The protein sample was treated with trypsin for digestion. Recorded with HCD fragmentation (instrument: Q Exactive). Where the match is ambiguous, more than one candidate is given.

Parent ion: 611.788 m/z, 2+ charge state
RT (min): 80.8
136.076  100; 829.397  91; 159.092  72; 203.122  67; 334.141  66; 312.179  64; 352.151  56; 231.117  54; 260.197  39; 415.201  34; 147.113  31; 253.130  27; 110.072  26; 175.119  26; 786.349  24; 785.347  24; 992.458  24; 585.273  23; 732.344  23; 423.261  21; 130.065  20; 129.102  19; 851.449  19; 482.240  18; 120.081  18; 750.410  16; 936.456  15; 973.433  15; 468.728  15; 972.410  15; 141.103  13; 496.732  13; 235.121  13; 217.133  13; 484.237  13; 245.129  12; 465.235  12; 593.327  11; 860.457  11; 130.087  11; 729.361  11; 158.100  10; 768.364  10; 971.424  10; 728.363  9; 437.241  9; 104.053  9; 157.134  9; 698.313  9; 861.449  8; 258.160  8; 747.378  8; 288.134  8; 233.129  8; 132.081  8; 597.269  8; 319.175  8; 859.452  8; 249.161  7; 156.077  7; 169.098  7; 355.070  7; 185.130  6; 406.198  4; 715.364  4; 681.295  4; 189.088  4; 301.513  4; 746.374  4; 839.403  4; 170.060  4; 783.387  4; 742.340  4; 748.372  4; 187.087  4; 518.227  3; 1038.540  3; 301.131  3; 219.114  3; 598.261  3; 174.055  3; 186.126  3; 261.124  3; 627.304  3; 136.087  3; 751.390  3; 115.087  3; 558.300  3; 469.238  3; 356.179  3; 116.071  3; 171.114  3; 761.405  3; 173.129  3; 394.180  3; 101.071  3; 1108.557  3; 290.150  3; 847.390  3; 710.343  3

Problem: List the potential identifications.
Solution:
1) MVYPFTGDHR (confidence 99%)

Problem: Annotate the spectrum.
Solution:
ion	m/z
y1 +R	175.119
y2 +H	312.179
y5 +TGD	585.273
y6 +F	732.344
y7 +P	829.397
y7 2+	415.201
y8 +Y	992.458
y8 2+	496.732
b2 +MV	231.117
b3 +Y	394.180
y7-H2O 2+	406.198
a2	203.122
int. PFTGD	518.227
Imm-M	104.053
Imm-H	110.072
Imm-F	120.081
Imm-Y	136.076